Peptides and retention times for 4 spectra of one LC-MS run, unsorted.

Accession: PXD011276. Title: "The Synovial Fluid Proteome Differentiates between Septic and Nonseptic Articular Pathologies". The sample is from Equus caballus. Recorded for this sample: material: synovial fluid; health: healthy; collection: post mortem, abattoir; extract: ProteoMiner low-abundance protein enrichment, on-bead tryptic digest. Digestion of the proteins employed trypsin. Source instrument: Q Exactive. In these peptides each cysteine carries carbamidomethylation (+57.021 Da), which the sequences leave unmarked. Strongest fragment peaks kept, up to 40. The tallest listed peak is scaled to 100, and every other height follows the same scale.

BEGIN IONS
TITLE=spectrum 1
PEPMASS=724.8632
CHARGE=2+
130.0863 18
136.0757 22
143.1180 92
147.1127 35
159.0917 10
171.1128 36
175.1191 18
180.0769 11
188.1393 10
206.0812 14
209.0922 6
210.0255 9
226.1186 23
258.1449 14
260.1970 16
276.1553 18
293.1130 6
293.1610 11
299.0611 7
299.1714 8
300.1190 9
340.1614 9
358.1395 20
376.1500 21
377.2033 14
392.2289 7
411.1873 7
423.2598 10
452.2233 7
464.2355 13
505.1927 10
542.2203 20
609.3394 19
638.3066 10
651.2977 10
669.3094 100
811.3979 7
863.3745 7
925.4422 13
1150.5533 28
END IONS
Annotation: 143.1180 (a2) | 171.1128 (b2) | 147.1127 (y1) | 1150.5533 (y9) | 226.1186 (QP internal) | 136.0757 (imm. Y) | 542.2203 (PQNSD internal) | 609.3394 (y4) | 130.0863 (y1-NH3) | 260.1970 (y2) | 925.4422 (y7) | 159.0917 (imm. W) | 423.2598 (y3) | 340.1614 (PQN internal) | 299.1714 (b3) | 811.3979 (y6)
Possible identities:
#1 GLQPQNSDWYLK: 0.99
tR = 41.4 min

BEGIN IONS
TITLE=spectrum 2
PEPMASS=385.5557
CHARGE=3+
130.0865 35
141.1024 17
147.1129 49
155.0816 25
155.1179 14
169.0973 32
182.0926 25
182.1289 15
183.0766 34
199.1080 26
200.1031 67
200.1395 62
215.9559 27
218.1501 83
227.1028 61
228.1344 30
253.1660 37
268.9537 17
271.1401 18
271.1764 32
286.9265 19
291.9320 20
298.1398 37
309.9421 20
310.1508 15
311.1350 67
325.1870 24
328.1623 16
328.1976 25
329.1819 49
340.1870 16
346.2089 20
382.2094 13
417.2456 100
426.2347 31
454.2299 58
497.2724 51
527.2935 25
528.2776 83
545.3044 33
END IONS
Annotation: 417.2456 (y4) | 528.2776 (y5-NH3) | 218.1501 (y2) | 200.1031 (QA internal) | 200.1395 (b2) | 227.1028 (PE internal) | 497.2724 (b5) | 329.1819 (y3-NH3) | 147.1129 (y1) | 298.1398 (APE internal) | 253.1660 (b3-H2O) | 130.0865 (y1-NH3) | 545.3044 (y5) | 271.1764 (b3) | 169.0973 (AP internal) | 426.2347 (KAPE internal) | 199.1080 (PE-CO internal) | 328.1976 (y3-H2O) | 346.2089 (y3) | 271.1401 (AQA internal) | 141.1024 (AP-CO internal) | 340.1870 (PEL internal) | 328.1623 (QAQ internal) | 182.1289 (b2-H2O)
Possible identities:
#1 AKAPELQAQAK: 0.99
tR = 16.6 min

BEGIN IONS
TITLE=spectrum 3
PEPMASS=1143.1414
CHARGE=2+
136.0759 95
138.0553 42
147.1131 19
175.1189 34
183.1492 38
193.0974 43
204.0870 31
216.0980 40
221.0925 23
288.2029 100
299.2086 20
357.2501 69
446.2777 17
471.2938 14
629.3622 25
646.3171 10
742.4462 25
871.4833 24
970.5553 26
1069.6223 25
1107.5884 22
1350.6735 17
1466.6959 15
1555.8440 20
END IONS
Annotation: 357.2501 (y3) | 970.5553 (y9) | 742.4462 (y7) | 1069.6223 (y10) | 629.3622 (y6) | 871.4833 (y8) | 299.2086 (b3) | 1555.8440 (y14) | 147.1131 (y1) | 446.2777 (b4) | 471.2938 (y4)
Possible identities:
#1 KAVFNGLNQMIVVELGTNPLK: 0.99
tR = 58.7 min

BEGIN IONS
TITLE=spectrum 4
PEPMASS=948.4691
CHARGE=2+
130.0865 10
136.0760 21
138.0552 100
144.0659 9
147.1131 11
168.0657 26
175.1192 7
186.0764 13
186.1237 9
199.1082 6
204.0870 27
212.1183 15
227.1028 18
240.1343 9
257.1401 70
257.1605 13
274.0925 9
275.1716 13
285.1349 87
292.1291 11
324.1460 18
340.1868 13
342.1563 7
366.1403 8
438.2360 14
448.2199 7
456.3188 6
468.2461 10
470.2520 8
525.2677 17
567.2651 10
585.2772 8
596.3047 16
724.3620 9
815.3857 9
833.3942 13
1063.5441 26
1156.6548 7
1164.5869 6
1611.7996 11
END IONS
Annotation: 285.1349 (b2) | 257.1401 (a2) | 1063.5441 (y9) | 136.0760 (imm. Y) | 324.1460 (b3-H2O) | 227.1028 (PE internal) | 525.2677 (y4) | 596.3047 (y5) | 438.2360 (y3) | 275.1716 (y2) | 833.3942 (b7) | 257.1605 (y2-H2O) | 340.1868 (PEL internal) | 292.1291 (YQ internal) | 147.1131 (y1) | 1611.7996 (y14) | 130.0865 (y1-NH3) | 468.2461 (PELQ internal) | 567.2651 (b5-H2O) | 186.1237 (GK internal) | 815.3857 (b7-H2O) | 724.3620 (y6) | 585.2772 (b5) | 470.2520 (b4) | 342.1563 (b3) | 448.2199 (FGKD internal) | 1164.5869 (y10) | 199.1082 (TP internal)
Possible identities:
#1 HFGKDFTPELQASYQK: 0.99
tR = 32.4 min